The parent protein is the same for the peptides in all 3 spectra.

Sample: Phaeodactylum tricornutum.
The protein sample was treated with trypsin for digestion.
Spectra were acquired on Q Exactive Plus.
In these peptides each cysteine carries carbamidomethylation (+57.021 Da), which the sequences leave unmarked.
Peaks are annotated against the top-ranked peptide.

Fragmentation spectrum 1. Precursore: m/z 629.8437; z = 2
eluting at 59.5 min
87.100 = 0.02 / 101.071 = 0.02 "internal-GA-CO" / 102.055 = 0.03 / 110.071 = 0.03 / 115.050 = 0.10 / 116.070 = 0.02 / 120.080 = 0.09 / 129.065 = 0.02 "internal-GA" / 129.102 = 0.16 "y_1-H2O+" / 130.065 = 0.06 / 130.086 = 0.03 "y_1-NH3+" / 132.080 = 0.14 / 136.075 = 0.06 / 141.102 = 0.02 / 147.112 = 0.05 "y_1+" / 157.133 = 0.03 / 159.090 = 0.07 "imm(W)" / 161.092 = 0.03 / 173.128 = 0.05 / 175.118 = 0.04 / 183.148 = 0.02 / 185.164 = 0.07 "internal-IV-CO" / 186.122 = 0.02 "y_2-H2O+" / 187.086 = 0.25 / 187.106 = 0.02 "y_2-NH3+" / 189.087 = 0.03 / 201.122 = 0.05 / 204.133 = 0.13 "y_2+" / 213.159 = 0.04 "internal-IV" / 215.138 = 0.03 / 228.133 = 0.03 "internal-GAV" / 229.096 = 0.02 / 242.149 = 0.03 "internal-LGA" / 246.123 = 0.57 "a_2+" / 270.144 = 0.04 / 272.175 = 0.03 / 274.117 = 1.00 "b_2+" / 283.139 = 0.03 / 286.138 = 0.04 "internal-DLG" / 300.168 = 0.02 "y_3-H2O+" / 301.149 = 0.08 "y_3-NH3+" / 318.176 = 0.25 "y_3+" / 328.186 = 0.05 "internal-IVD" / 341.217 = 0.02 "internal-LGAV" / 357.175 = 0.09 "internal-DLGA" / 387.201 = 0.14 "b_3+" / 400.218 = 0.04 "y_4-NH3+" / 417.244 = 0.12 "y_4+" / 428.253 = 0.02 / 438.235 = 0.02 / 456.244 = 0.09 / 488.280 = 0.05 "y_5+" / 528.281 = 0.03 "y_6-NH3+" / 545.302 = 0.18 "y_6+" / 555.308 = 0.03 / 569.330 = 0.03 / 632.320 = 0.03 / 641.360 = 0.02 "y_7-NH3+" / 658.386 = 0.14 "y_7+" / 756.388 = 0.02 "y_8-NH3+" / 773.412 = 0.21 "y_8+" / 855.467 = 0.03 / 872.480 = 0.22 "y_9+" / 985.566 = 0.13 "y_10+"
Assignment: SWIVDLGAVNGK
Certainty: firm
Could also be: n/a

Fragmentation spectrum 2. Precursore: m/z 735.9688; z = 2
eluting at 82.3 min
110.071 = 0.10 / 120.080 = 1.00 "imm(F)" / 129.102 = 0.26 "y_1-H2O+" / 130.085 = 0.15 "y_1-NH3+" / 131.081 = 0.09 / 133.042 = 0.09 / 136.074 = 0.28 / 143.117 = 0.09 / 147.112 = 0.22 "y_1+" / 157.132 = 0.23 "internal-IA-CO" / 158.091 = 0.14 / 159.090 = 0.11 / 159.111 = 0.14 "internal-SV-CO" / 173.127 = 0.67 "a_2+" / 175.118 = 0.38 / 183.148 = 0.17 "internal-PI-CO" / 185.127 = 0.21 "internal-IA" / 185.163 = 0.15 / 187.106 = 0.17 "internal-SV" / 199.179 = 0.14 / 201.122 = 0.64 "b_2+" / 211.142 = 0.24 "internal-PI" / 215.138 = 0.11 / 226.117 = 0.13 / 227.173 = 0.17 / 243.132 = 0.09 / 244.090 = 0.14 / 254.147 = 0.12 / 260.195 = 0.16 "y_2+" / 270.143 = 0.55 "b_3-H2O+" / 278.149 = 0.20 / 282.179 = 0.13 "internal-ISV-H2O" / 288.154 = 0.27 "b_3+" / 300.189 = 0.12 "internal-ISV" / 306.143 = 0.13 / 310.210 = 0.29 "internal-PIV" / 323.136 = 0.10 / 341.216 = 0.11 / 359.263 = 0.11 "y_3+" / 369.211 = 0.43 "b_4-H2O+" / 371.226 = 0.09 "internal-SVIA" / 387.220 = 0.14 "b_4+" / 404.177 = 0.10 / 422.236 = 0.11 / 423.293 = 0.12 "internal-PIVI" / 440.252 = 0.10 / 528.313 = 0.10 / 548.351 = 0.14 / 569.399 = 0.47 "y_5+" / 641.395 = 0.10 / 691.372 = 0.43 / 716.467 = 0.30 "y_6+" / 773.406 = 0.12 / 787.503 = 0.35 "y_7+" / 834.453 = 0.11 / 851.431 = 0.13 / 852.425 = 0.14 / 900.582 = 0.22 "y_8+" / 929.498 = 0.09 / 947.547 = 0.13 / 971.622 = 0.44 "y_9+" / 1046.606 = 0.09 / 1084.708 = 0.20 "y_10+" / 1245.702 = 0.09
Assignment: SISVIAIAFPIVIK
Certainty: firm
Could also be: n/a

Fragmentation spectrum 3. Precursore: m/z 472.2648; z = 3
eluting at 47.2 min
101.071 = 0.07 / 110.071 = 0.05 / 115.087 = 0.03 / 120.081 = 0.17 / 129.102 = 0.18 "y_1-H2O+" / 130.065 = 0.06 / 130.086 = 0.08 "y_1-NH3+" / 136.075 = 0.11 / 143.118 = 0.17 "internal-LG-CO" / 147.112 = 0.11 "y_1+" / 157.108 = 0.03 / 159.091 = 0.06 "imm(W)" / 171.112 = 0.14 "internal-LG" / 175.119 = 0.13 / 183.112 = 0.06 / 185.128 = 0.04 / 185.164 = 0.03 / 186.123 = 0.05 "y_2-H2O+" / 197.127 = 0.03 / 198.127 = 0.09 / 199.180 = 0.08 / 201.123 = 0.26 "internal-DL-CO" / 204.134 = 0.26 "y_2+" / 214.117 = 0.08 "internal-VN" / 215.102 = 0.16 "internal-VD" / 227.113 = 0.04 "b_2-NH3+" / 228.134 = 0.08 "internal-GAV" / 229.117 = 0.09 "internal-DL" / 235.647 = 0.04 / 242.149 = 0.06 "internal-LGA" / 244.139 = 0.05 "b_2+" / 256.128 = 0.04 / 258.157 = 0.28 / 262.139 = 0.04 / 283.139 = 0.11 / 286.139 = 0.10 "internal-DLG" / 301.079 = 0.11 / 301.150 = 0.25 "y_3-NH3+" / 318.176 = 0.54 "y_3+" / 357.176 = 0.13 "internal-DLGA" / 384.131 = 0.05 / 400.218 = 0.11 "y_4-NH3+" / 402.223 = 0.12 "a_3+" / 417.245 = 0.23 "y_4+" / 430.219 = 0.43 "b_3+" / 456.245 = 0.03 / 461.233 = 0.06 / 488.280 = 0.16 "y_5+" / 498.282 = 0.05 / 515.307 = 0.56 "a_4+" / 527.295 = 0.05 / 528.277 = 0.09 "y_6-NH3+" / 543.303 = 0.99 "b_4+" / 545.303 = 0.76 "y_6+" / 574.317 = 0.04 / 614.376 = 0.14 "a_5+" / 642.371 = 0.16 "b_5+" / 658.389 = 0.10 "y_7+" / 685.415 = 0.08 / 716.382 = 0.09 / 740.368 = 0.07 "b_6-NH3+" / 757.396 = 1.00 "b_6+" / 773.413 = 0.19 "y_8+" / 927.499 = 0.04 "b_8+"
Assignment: RSWIVDLGAVNGK
Certainty: firm
Could also be: n/a

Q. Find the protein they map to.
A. Bicarbonate transporter-like transmembrane domain-containing protein (PTTT1_LOCUS30024, A0A8J9TQ35).

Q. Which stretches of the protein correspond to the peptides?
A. RSWIVDLGAVNGK (240-252), SWIVDLGAVNGK (241-252), SISVIAIAFPIVIK (438-451).

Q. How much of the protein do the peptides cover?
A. They account for 27 of the protein's 534 residues (5%).